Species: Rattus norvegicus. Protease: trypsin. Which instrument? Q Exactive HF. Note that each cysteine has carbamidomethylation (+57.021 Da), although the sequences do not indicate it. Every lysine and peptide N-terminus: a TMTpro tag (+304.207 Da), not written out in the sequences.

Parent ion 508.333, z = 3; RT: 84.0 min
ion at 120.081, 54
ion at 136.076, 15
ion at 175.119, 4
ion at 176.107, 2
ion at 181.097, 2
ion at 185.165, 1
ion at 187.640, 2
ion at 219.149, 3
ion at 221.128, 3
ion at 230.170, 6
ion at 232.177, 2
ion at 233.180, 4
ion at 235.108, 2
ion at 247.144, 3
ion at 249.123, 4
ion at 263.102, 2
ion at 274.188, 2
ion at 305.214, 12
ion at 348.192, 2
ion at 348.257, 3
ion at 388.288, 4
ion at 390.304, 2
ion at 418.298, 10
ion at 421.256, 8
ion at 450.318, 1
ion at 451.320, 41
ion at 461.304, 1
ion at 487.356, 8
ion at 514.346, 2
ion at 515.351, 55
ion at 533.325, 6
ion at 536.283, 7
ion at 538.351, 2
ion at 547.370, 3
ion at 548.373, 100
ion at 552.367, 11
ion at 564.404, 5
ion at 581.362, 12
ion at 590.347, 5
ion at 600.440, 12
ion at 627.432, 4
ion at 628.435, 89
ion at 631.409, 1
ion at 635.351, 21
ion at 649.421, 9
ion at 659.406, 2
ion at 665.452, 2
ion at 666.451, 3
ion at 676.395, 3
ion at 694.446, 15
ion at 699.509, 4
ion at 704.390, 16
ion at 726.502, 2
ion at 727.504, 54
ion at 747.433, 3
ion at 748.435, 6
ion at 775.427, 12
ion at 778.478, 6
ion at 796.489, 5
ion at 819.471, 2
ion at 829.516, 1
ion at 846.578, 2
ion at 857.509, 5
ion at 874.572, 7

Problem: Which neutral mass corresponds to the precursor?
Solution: Taking the proton mass 1.00728 off the m/z and then multiplying by 3 gives 1521.977 Da.

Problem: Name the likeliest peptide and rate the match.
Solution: PLIVFTPK (99%)

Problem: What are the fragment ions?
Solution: 451.320: y1, 548.373: y2, 649.421: y3, 796.489: y4, 515.351: b2, 628.435: b3, 727.504: b4, 874.572: b5, 631.409: y3-H2O, 778.478: y4-H2O, 487.356: a2, 600.440: a3, 699.509: a4, 846.578: a5, 219.149: VF-CO internal, 221.128: FT-CO internal, 247.144: VF internal, 249.123: FT internal, 348.192: VFT internal, 120.081: immonium F, 305.214: whole tag

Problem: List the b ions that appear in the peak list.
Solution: b2, b3, b4 and b5.

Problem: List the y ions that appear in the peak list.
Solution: y1, y2, y3 and y4.

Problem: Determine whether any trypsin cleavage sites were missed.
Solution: No.

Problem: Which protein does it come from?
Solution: 2-oxoglutarate dehydrogenase-like, mitochondrial (Ogdhl, D3ZQD3), residues 839 to 846; number of other genes with the same peptide: 2.